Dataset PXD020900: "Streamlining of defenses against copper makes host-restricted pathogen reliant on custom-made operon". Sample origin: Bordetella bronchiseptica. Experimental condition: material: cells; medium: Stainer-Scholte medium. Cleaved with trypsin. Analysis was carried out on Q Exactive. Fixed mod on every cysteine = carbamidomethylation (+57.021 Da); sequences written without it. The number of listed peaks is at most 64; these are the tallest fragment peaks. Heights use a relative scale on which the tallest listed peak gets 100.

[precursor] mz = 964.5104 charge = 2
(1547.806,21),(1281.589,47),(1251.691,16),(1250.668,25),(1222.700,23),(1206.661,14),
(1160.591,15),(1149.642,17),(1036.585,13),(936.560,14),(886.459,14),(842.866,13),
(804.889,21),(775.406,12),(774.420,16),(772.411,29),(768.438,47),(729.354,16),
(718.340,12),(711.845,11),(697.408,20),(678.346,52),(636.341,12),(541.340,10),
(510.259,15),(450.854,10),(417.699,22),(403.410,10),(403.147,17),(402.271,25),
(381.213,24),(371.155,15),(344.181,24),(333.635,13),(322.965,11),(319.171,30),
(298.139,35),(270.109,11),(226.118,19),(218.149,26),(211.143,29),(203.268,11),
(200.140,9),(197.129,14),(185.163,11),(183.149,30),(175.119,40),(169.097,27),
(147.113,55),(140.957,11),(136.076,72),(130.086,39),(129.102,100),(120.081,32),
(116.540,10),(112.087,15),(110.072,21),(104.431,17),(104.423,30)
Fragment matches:
* 112.09 = imm. R-17
* 129.10 = y1-18
* 130.09 = y1-17
* 136.08 = imm. Y
* 147.11 = y1
* 200.14 = y2-18
* 218.15 = y2
* 298.14 = int PAE
* 381.21 = y3
* 510.26 = y4
* 678.35 = y6
* 697.41 = b7
* 768.44 = b8
* 774.42 = b16^2
* 886.46 = y18^2
* 1149.64 = b12
* 1160.59 = y11
* 1250.67 = b13
* 1547.81 = b16
Match: RLEGLGAAPVANTPAEYAK
ID confidence: 0.99
Alternatives: none close
Modified residues: none; Theoretical neutral mass: 1927.0163 Da; Precursor mass error: -5.2 ppm; Intensity explained: 45%; Bond coverage: 9 of 18; Protein match: Tripartite tricarboxylate transporter family receptor (L490_1740, A0ABR4RDL2); Measured neutral mass: 1927.006 Da; Residues the ladder does not order: L2-A7, P9-N12, P14-A15